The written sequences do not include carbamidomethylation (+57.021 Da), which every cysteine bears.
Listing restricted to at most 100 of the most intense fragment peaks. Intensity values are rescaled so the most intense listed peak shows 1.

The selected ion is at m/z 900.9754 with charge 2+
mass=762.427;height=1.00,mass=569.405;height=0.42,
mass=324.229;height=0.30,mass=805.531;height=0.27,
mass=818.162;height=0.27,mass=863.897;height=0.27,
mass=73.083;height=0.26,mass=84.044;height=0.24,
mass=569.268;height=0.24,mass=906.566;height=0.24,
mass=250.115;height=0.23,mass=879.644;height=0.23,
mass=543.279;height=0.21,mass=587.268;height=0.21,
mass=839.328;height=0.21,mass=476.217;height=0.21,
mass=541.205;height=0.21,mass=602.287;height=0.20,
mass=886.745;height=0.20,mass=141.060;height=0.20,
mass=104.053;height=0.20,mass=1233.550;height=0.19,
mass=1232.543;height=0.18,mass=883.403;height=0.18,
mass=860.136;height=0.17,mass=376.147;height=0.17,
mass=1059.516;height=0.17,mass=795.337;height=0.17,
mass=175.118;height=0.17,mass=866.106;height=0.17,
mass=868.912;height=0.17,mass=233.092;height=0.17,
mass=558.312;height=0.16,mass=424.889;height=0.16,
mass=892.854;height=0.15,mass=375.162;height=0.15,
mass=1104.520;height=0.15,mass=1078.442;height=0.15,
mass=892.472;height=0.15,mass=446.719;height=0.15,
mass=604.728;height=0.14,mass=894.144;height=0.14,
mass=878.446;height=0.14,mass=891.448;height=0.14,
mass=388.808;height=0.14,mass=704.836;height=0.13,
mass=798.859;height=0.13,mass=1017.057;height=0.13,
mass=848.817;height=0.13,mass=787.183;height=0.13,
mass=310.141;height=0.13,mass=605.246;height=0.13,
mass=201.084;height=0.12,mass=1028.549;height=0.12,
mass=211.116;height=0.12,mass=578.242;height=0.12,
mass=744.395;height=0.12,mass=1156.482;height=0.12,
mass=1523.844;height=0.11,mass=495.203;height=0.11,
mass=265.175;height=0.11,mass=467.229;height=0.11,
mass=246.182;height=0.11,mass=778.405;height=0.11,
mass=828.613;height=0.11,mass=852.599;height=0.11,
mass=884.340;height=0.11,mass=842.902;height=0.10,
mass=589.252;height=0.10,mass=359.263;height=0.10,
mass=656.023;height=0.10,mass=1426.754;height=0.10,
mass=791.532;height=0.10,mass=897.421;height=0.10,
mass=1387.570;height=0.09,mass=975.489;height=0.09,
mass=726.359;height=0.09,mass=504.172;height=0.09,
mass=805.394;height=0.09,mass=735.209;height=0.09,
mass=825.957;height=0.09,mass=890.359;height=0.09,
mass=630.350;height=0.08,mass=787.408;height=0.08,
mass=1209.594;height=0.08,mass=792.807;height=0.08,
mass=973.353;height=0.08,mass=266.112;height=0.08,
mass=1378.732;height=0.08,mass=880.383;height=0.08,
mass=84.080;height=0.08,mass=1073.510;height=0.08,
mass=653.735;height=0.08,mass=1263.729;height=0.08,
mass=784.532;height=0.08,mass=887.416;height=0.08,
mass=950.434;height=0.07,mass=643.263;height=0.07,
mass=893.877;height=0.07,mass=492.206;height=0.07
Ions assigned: y2 246.18; y3 359.26; y5 569.41; y7 805.53; y8 906.57; y11 1263.73; y13 1523.84; y13(2+) 762.43; b3 375.16; b10 1232.54; b13(2+) 778.41; a2 250.12; precursor-NH3(2+) 892.47; int. PLI 324.23; int. PYD 376.15; imm E-H2O 84.04; imm K-NH3 84.08; b10 13C 1233.55
Candidates: {"NYPYDELTHVPLIVK": "90%"}
Molecular formula: C85H129N19O24 | Mass error: -5.3 ppm | Share of listed intensity explained: 27% | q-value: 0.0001 | Protein match: Sulfatase (yidJ, I3R1T9) | Residues: 302-316 | Protein's organism: Haloferax mediterranei | Observed mass: 1799.936 Da

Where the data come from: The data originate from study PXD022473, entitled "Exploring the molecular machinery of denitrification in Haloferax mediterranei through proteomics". The analysed material came from Haloferax mediterranei ATCC 33500. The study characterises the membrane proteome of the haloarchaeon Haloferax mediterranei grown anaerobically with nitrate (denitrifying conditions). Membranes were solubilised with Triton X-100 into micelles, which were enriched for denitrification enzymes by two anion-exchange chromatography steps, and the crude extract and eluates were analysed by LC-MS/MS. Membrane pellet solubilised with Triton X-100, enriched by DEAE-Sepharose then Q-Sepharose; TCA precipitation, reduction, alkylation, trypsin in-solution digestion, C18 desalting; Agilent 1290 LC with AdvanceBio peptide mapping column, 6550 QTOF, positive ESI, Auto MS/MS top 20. Conditions of this sample: strain: R-4 (ATCC 33500); material: membrane fraction (detergent micelles); genotype: wild type; treatment: anaerobic with 50 mM nitrate (denitrifying); time: 6 days anaerobic incubation; medium: 20% salt water with 0.5% yeast extract; extract: Triton X-100 solubilised membrane proteins; method: reversed-phase peptide LC, positive ESI QTOF, Auto MS/MS. The sample was digested using trypsin. MS/MS fragmentation: CID.